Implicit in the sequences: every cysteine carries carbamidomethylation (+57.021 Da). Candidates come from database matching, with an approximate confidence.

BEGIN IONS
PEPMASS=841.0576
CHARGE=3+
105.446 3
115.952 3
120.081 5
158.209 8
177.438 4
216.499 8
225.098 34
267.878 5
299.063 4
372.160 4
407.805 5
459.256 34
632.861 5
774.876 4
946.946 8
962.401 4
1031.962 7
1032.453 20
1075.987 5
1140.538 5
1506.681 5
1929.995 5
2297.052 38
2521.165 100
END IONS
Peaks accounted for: 459.256 [y4]; 774.876 [y13(2+)]; 946.946 [y16(2+)]; 2297.052 [y19]; 225.098 [b2]; 372.160 [b3]; 1031.962 [b17(2+)]; 1140.538 [y19-NH3(2+)]; 2521.165 [prec]; 120.081 [imm(F)]
Peptide call: SHFEQWGTLTDCVVMRDPNTK
Certainty: highly likely
Modifications: only the fixed ones
Calculated mass: 2520.1526 Da
Precursor error: -0.6 ppm
Backbone bonds with an ion: 5 of 20
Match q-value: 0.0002
Order not fixed by the main ion series: S1-H2, E4-Q5, W6-T8, L9-D17, P18-K21

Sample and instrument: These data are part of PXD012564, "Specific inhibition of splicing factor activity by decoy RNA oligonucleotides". Biological source: Homo sapiens. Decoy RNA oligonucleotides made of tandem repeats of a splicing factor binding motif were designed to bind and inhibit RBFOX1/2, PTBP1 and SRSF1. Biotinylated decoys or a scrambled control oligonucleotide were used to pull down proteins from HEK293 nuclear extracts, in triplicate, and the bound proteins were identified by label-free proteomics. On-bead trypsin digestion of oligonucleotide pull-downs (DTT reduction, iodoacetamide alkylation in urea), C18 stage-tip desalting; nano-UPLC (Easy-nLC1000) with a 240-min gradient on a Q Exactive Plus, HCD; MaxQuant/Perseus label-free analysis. The sample: strain: HEK293; material: nuclear extract; extract: biotinylated RNA oligonucleotide pull-down. Proteins were subjected to digestion with trypsin. Multiply charged fragments may be listed at their singly charged m/z, since the data were charge-deconvoluted.